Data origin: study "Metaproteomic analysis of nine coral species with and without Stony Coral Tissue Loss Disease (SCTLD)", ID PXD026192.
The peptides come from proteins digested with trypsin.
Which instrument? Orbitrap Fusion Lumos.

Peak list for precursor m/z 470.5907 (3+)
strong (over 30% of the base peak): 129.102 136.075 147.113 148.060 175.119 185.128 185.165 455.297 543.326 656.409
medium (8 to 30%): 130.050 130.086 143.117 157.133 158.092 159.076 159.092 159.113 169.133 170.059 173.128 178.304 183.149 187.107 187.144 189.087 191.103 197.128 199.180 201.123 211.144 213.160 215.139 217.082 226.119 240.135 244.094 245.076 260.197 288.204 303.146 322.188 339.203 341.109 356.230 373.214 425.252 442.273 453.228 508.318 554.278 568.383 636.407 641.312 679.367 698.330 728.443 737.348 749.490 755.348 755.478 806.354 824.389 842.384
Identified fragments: 175.119 = y1, 455.297 = b4, 453.228 = y3, 554.278 = y4, 842.384 = y8, 322.188 = y2, 755.348 = y7, 641.312 = y5, 698.330 = y6, 356.230 = b3, 568.383 = b5, 226.119 = b2-17, 158.092 = y1-17, 737.348 = y7-18, 339.203 = b3-17
What it could be:
1) KNIVLSGGSTMFR (prob. 0.99)
Modifications: none; Calculated monoisotopic mass: 1408.7497 Da; Error: +0.4 ppm; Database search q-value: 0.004; Observed mass: 1408.750 Da; Cleavage: one end was not made by the enzyme; Order not fixed by the main ion series: K1-I3